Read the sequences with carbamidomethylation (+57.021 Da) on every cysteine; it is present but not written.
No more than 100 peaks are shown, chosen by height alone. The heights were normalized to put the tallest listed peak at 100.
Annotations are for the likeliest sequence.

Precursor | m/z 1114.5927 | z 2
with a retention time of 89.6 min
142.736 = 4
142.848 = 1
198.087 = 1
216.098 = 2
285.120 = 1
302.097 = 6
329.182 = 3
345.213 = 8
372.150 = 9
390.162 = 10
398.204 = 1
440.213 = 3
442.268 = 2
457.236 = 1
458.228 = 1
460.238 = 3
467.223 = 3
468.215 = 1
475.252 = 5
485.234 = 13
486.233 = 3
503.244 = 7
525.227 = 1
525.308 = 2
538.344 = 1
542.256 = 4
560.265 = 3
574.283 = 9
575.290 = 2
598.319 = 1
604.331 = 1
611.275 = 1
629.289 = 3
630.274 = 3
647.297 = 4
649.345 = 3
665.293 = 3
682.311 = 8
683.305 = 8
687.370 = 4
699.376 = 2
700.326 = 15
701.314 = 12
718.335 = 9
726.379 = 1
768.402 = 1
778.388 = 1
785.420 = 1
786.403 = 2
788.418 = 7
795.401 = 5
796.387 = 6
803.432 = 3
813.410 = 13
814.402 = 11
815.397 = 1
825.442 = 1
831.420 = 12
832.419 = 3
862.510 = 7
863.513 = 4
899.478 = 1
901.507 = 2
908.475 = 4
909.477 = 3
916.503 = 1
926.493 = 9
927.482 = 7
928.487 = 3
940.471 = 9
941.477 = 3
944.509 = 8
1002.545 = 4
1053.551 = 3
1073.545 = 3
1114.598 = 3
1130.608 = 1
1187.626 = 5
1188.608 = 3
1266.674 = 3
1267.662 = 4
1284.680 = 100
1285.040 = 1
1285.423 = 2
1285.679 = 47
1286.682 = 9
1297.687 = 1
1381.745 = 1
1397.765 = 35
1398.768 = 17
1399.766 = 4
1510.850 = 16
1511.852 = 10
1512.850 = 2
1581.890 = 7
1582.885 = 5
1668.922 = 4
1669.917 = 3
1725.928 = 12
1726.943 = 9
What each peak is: 198.09 (internal NT-H2O), 216.10 (internal NT), 329.18 (internal NTL), 345.21 (y3), 372.15 (b4-H2O), 390.16 (b4), 440.21 (internal INDP), 442.27 (internal LTIN), 460.24 (y4), 475.25 (a5), 485.23 (b5-H2O), 486.23 (b5-H2O isotope), 503.24 (b5), 542.26 (b6-H2O), 560.27 (b6), 574.28 (y5), 575.29 (y5 isotope), 598.32 (internal PGQTLT), 629.29 (b7-H2O), 630.27 (b7-NH3), 647.30 (b7), 687.37 (y6), 699.38 (y13^2), 700.33 (b8-H2O), 701.31 (b8-NH3), 718.34 (b8), 788.42 (y7), 813.41 (b9-H2O), 814.40 (b9-NH3), 831.42 (b9), 832.42 (b9 isotope), 901.51 (y8), 926.49 (b10-H2O), 927.48 (b10-NH3), 928.49 (b10-NH3 isotope), 944.51 (b10), 1002.55 (y9), 1114.60 (parent^2), 1130.61 (y10), 1187.63 (y11), 1266.67 (y12-H2O), 1267.66 (y12-NH3), 1284.68 (y12), 1285.68 (y12 isotope), 1286.68 (y12 2nd isotope), 1397.77 (y13), 1398.77 (y13 isotope), 1399.77 (y13 2nd isotope), 1510.85 (y14), 1511.85 (y14 isotope), 1512.85 (y14 2nd isotope), 1581.89 (y15), 1582.89 (y15 isotope), 1668.92 (y16), 1669.92 (y16 isotope), 1725.93 (y17), 1726.94 (y17 isotope)
Sequence: SSNTLGSAILPGQTLTINDPTK
Probability: 99%
PTMs: none | Mass error: +0.6 ppm | Intensity explained: 81% | Bonds covered: 16 of 21 | Measured neutral mass: 2227.171 Da | Order not shown by the fragments: S1-T4, P20-K22

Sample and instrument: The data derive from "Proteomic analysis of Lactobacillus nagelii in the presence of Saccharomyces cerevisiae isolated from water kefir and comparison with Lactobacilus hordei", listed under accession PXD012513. Sample details: organism: Liquorilactobacillus hordei; strain: TMW 1.1822; material: whole culture cells; treatment: none (single culture); time: 10 hour; medium: water kefir medium. The digestion used trypsin. Acquired on Q Exactive HF with HCD.